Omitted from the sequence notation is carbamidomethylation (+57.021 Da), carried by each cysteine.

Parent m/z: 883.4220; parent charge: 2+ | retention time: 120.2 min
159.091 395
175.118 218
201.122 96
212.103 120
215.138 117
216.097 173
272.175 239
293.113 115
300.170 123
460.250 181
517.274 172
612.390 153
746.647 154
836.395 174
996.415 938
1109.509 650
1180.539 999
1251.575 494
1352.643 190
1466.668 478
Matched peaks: 175.118: y1 +R | 460.250: y4 +PST | 517.274: y5 +G | 836.395: y8 +STM | 996.415: y9 +C | 1109.509: y10 +I | 1180.539: y11 +A | 1251.575: y12 +A | 1352.643: y13 +T | 1466.668: y14 +N | 300.170: b2 +LW | 272.175: a2 | 216.097: int NT | 159.091: imm. W
Leading candidate: LWNTAAICSTMGPSTR
ID confidence: very strong, 99%
Next best: none found
Chemical formula: C74H120N22O24S2
Monoisotopic mass: 1764.8287 Da
Cleavages seen: 10 of 15
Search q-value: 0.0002
Measured neutral mass: 1764.829 Da
Order not shown by the fragments: L1-W2, S9-M11, P13-T15

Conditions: Sample conditions: organism: marine phytoplankton community (marine metagenome); material: seawater particulate biomass on GFF filter; setting: coastal Antarctic surface ocean, shipboard incubation. Cleavage enzyme: trypsin. Recorded on Orbitrap Fusion.